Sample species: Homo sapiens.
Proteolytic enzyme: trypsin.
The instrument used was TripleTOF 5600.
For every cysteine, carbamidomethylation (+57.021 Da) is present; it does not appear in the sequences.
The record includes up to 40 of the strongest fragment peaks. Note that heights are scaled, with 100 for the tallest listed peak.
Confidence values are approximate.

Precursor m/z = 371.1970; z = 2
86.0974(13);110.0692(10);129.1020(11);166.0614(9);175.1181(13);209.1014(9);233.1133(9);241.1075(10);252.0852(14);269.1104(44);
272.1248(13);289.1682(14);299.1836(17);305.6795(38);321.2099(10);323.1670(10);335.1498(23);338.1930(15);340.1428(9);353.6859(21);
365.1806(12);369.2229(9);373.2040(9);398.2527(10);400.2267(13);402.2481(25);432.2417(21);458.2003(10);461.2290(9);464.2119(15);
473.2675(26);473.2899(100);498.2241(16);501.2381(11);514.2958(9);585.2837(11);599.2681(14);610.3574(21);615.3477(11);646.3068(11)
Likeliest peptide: HMAAGVR - leaning, 75%
Fragment annotation: 473.2899 is y5+ | 269.1104 is b2+ | 402.2481 is y4+ | 175.1181 is y1+ | 110.0692 is H immonium | 241.1075 is a2+ | 340.1428 is b3+